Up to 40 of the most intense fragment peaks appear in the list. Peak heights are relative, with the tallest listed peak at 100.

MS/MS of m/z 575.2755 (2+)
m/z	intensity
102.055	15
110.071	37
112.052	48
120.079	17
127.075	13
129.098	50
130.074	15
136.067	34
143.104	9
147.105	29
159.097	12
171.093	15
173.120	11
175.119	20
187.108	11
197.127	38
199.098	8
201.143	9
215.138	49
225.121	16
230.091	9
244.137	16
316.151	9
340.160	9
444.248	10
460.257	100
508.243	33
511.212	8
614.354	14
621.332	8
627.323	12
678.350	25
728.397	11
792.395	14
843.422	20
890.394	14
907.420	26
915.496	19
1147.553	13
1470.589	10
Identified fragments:
- y4, 508.24
- y5 +I, 621.33
- y6 +G, 678.35
- y7 +N, 792.40
- y8 +D, 907.42
- y4-CH4SO, 444.25
- y6-CH4SO, 614.35
- y7-CH4SO, 728.40
- y8-CH4SO, 843.42
- y8-NH3, 890.39
- b2-H2O, 225.12
- b5-H2O, 511.21
- a1, 102.06
- a2, 215.14
Top candidate: ELDNGIDM[+15.9949]VK, probability 0.99
PTMs: oxidation on M8 | Calculated mass: 1148.5383 Da | Mass error: -1.6 ppm | Share of listed intensity explained: 32% | Cleavages seen: 5 of 9

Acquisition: Digested with trypsin.